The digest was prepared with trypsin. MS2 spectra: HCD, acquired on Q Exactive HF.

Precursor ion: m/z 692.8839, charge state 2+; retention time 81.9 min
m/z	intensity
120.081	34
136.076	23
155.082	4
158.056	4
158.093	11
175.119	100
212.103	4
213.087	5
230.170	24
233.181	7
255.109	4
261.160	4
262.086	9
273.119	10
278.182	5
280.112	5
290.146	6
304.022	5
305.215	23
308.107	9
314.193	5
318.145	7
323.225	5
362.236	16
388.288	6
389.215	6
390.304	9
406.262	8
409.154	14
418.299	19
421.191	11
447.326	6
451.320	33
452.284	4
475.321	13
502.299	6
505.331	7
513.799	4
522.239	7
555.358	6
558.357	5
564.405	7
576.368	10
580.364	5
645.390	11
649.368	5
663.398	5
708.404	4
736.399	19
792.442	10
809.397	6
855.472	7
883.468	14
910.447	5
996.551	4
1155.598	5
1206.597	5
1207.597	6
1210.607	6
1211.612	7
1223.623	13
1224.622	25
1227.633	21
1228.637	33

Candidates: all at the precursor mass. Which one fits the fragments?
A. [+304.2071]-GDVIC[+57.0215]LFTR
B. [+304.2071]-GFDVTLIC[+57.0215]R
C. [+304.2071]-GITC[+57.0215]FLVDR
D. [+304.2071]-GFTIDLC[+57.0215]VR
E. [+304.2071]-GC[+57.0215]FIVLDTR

[+304.2071]-GITC[+57.0215]FLVDR (C). The matched b and y ions number 2 for A, 2 for B, 13 for C, 2 for D and 2 for E.

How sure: high, 99%
Labelled peaks: [(175.119, "y1"), (120.081, "Imm-F"), (305.215, "tag ion"), (736.399, "b4"), (362.236, "b1"), (409.154, "internal-TC[+57.0215]F"), (883.468, "b5"), (475.321, "b2"), (158.093, "y1-NH3"), (421.191, "internal-C[+57.0215]FL"), (273.119, "y2-NH3"), (576.368, "b3"), (522.239, "internal-ITC[+57.0215]F"), (855.472, "a5"), (389.215, "y3"), (290.146, "y2"), (502.299, "y4"), (447.326, "a2"), (809.397, "y6"), (910.447, "y7"), (649.368, "y5"), (558.357, "b3-H2O"), (708.404, "a4"), (996.551, "b6")]